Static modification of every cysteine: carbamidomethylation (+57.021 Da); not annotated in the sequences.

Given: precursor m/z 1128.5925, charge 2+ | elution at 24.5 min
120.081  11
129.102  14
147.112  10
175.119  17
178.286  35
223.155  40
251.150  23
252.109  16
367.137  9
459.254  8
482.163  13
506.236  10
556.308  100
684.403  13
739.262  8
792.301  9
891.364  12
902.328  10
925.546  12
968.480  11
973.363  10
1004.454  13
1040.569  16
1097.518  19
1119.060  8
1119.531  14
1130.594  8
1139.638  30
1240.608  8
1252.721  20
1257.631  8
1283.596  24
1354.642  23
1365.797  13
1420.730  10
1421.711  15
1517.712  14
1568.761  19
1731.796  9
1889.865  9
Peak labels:
120.081 imm(F)
129.102 y1-18
147.112 y1
459.254 y4
556.308 y5
684.403 y6
792.301 b7
891.364 b8
925.546 y8
1004.454 b9
1040.569 y9
1139.638 y10
1252.721 y11
1365.797 y12
First choice: VFGEEDDVLIVDLQKPPTNK
How sure: confident
Next best: none found
Elemental formula: C101H162N24O34
Monoisotopic mass: 2255.1685 Da
Cleavages seen: 10 of 19
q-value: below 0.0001
Protein match: RING finger protein 17 (Rnf17, Q99MV7)
Location: 636-655
Residues whose order the peaks leave open: V1-D7, L13-Q14, P17-N19

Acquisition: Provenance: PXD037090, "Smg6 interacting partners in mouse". Species: Mus musculus. The study asks how the NMD endonuclease SMG6 acts in male germ cells and whether it links to the chromatoid body and the piRNA pathway. Testis lysates from adult mice were immunoprecipitated with anti-SMG6, anti-SMG7 or rabbit IgG control, and the bound proteins were identified by mass spectrometry. The sample: material: chromatoid body from testis; genotype: Smg6 germ-cell conditional knockout (Ngn3-Cre); extract: DDX4 immunoprecipitation (chromatoid body isolation). The proteins had been digested by trypsin. Instrument: LTQ Orbitrap Elite; fragmentation: HCD.